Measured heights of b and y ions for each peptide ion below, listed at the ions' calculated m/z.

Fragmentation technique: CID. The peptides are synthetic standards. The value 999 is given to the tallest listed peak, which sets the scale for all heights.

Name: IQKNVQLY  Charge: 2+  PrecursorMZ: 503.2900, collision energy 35
182.08 159 y1
242.15 356 b2
242.65 356 b4^2
292.18 5 b5^2
295.17 375 y2
356.21 118 b6^2
370.24 34 b3
412.75 887 b7^2
423.22 110 y3
446.75 145 y7^2
484.29 42 b4
522.29 17 y4
583.36 289 b5
636.34 46 y5
711.41 583 b6
764.43 999 y6
824.50 252 b7
892.49 122 y7

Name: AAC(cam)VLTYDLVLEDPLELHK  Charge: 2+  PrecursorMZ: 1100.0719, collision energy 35
397.26 58 y3
402.18 24 b4
515.26 50 b5
526.30 37 y4
547.30 14 y9^2
596.83 7 y10^2
616.31 60 b6
639.38 18 y5
653.37 12 y11^2
736.44 999 y6
779.38 37 b7
842.94 28 y14^2
851.46 362 y7
894.40 93 b8
899.49 32 y15^2
949.02 64 y16^2
980.50 379 y8
1007.49 166 b9
1027.02 31 b18^2
1029.03 56 y17^2
1064.55 30 y18^2
1093.59 6 y9
1106.56 125 b10
1192.66 365 y10
1219.64 151 b11
1305.74 214 y11
1348.68 129 b12
1420.77 331 y12
1463.71 130 b13
1560.76 13 b14
1583.83 230 y13
1673.85 11 b15
1684.88 214 y14
1797.96 82 y15
1802.89 23 b16
1897.03 24 y16
1915.97 30 b17

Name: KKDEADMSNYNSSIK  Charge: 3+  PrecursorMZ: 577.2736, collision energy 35
186.62 3 b3^2
251.14 12 b4^2
257.20 9 b2
260.20 17 y2
286.66 8 b5^2
344.17 34 b6^2
347.23 25 y3
356.19 13 y6^2
372.22 41 b3
409.69 48 b7^2
413.21 18 y7^2
434.26 41 y4
453.21 37 b8^2
456.72 48 y8^2
501.27 56 b4
510.23 72 b9^2
522.24 39 y9^2
548.30 151 y5
572.30 14 b5
591.76 33 b10^2
615.28 21 y11^2
648.78 15 b11^2
679.80 999 y12^2
687.33 81 b6
692.30 15 b12^2
711.37 141 y6
735.81 55 b13^2
737.31 62 y13^2
792.35 80 b14^2
801.36 43 y14^2
818.37 43 b7
825.41 101 y7
905.40 15 b8
912.44 99 y8
1019.45 3 b9
1043.48 10 y9
1158.51 3 y10
1229.55 1 y11
1358.59 1 y12

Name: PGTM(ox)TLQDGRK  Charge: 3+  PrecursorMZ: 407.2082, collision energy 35
147.11 62 y1
152.11 12 y2^2
155.08 73 b2
180.62 192 y3^2
238.13 123 y4^2
256.13 106 b3
302.16 218 y5^2
303.21 99 y2
360.24 199 y3
475.26 610 y4
482.75 82 y8^2
504.21 507 b5
533.27 223 y9^2
537.26 158 b10^2
561.78 999 y10^2
603.32 702 y5
617.30 114 b6
716.40 49 y6
745.35 10 b7
817.45 10 y7
860.38 58 b8
964.49 3 y8

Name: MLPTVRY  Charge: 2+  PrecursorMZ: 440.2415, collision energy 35
182.08 11 y1
245.13 375 b2
318.18 999 y5^2
338.18 4 y2
342.18 5 b3
349.70 12 b6^2
374.72 17 y6^2
437.25 1 y3
538.30 15 y4
542.30 2 b5
635.35 962 y5
698.40 22 b6
748.44 11 y6

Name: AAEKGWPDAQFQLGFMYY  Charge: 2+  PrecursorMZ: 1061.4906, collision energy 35
345.14 95 y2
400.22 37 b4
457.24 43 b5
463.72 10 b9^2
476.18 104 y3
601.29 30 b11^2
623.25 53 y4
643.32 902 b6
665.31 30 b12^2
680.27 103 y5
740.37 117 b7
750.37 34 b14^2
793.36 215 y6
823.90 246 b15^2
855.40 239 b8
889.42 452 b16^2
921.42 277 y7
925.93 49 y15^2
926.44 369 b9
970.95 782 b17^2
990.45 172 y16^2
1054.50 25 b10
1068.49 20 y8
1196.54 144 y9
1201.56 252 b11
1267.58 114 y10
1329.62 337 b12
1382.61 41 y11
1442.71 517 b13
1479.66 999 y12
1499.73 136 b14
1646.80 242 b15
1665.74 40 y13
1722.76 72 y14
1777.84 93 b16
1850.86 1 y15

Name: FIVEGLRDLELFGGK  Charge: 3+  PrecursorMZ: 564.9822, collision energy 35
204.13 1 y2
261.16 121 y3
261.16 121 y5^2
261.16 121 b2
360.23 17 b3
382.22 1 y7^2
408.22 18 y4
408.24 18 b7^2
465.76 5 b8^2
489.27 13 b4
517.79 11 y9^2
521.31 19 y5
522.30 20 b9^2
546.29 5 b5
574.33 12 y10^2
586.82 18 b10^2
602.84 107 y11^2
643.36 7 b11^2
650.35 25 y6
659.38 3 b6
667.36 216 y12^2
716.89 999 y13^2
716.90 999 b12^2
745.41 1 b13^2
763.43 3 y7
773.44 58 y14^2
773.92 58 b14^2
815.48 1 b7
878.46 7 y8
930.50 6 b8
1034.56 1 y9
1043.59 1 b9
1172.63 3 b10

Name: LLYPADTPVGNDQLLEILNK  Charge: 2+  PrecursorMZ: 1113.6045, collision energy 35
374.24 69 y3
390.24 15 b3
487.29 106 b4
487.32 106 y4
558.33 23 b5
600.34 3 y10^2
616.37 119 y5
673.36 56 b6
678.38 3 y12^2
726.91 44 y13^2
729.45 87 y6
774.40 126 b7
777.43 58 y14^2
834.94 6 y15^2
842.53 46 y7
871.46 12 b8
918.99 999 y17^2
970.52 140 b9
970.59 140 y8
1027.55 15 b10
1057.06 7 y19^2
1085.62 65 y9
1141.59 16 b11
1199.66 51 y10
1256.62 301 b12
1256.68 301 y11
1355.75 40 y12
1384.67 23 b13
1452.81 730 y13
1497.76 33 b14
1553.85 213 y14
1610.84 38 b15
1668.88 70 y15
1739.89 58 b16
1739.92 58 y16
1836.97 94 y17
1852.97 48 b17
1966.05 18 b18
2000.03 3 y18